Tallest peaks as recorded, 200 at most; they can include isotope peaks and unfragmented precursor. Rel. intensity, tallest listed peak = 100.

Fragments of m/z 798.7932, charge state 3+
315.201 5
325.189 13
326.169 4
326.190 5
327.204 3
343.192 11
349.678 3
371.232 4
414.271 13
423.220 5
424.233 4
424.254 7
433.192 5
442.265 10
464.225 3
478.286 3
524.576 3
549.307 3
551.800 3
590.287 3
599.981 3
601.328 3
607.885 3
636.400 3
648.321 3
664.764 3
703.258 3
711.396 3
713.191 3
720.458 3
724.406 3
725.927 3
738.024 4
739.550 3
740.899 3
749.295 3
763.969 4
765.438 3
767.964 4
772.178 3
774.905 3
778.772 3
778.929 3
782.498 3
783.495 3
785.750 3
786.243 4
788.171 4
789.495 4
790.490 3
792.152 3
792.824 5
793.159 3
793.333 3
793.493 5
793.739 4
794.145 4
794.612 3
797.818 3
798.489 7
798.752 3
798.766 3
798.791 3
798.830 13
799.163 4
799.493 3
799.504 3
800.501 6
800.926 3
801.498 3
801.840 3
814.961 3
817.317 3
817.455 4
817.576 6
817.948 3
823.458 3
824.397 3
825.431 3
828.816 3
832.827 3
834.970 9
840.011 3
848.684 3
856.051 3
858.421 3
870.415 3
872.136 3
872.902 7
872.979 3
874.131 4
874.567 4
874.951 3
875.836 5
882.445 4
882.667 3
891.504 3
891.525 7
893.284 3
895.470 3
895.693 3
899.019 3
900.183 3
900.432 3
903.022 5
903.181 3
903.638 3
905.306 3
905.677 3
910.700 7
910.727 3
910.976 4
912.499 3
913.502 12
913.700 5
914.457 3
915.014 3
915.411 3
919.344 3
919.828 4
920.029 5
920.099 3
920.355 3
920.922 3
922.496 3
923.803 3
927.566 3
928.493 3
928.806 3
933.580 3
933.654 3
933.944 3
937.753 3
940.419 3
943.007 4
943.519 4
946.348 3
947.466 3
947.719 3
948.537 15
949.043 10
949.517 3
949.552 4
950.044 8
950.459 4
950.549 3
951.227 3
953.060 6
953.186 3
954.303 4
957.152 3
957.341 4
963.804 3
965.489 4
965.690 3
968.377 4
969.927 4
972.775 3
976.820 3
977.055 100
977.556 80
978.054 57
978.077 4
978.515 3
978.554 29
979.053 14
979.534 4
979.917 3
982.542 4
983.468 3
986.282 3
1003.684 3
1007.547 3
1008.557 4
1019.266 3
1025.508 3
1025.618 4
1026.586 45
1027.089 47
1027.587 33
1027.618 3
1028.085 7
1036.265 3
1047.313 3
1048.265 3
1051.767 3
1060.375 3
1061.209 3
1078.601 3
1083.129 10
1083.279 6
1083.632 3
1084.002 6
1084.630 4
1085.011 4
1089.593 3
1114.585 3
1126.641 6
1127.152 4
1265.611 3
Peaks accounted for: {"834.970": "y(14)++", "891.525": "y(15)++", "920.029": "y(16)++", "948.537": "y(17)++", "977.055": "y(18)++", "1026.586": "y(19)++", "1083.129": "y(20)++", "1126.641": "y(21)++", "343.192": "b(4)", "442.265": "b(5)", "953.060": "b(19)++", "325.189": "b(4)-H2O", "424.254": "b(5)-H2O", "1008.557": "b(20)-NH3++", "315.201": "a(4)", "414.271": "a(5)", "798.791": "precursor+++", "327.204": "internal-LVGG", "326.190": "b(4)-H2O isotope", "949.043": "y(17)++ isotope", "949.552": "y(17)++ 2nd isotope", "977.556": "y(18)++ isotope", "978.054": "y(18)++ 2nd isotope", "978.554": "y(18)++ 3rd isotope", "1027.089": "y(19)++ isotope", "1027.587": "y(19)++ 2nd isotope", "1028.085": "y(19)++ 3rd isotope", "1083.632": "y(20)++ isotope", "1127.152": "y(21)++ isotope"}
Putative peptide: AASLVGGGLIALRLPETREQVLM
Confidence in the match: good
Theoretical neutral mass: 2393.3465 Da | Precursor mass error: +4.7 ppm | Intensity explained: 48% | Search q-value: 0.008 | Source protein: Synaptic vesicle glycoprotein 2B (Sv2b, Q8BG39) | Position in protein: 661-683 | Measured neutral mass: 2393.358 Da | Order taken from the database: I10-E19, Q20-M23

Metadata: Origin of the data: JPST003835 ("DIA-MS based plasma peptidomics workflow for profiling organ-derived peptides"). Source organism: Mus musculus. Experimental condition: material: hippocampus; extract: endogenous peptide extract. Keep in mind that nobody digested this sample with a protease before measuring it. For these measurements the instrument was timsTOF HT.